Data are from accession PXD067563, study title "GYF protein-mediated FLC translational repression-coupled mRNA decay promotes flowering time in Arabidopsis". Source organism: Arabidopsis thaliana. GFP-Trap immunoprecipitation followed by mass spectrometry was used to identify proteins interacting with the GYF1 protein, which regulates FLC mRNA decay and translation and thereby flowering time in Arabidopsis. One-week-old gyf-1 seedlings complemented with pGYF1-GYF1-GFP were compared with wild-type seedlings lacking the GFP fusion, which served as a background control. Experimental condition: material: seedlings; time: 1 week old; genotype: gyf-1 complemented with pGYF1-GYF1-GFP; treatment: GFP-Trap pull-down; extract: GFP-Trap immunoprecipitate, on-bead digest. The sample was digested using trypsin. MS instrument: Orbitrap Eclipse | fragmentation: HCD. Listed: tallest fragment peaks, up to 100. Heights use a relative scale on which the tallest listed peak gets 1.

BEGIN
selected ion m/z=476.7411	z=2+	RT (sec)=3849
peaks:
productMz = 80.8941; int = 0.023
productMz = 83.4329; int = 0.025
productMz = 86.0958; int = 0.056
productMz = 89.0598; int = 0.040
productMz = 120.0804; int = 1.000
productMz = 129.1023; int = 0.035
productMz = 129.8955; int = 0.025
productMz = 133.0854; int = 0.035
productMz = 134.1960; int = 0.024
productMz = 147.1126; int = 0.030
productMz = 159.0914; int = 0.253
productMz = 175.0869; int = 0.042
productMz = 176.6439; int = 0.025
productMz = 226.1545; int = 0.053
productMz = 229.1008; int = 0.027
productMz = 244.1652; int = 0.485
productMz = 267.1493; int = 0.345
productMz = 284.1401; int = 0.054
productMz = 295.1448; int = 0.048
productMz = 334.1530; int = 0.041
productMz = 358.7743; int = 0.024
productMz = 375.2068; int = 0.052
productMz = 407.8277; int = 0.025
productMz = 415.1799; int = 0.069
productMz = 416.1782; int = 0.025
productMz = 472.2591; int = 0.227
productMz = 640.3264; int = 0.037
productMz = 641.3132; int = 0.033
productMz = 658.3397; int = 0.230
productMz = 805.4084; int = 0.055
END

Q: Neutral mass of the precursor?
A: 951.468 Da, i.e. (m/z − 1.00728) × 2.

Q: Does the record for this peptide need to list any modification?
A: No modification to report.

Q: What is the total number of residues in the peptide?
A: 7 residues in total.

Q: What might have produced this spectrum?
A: FFWPMPK 0.99

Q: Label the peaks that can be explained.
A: imm(F) 120.0804; y1-H2O 129.1023; y1 147.1126; imm(W) 159.0914; y2-H2O 226.1545; internal-PM 229.1008; y2 244.1652; a2 267.1493; internal-WP 284.1401; b2 295.1448; internal-FW 334.1530; y3 375.2068; internal-WPM 415.1799; y4 472.2591; y5-NH3 641.3132; y5 658.3397; y6 805.4084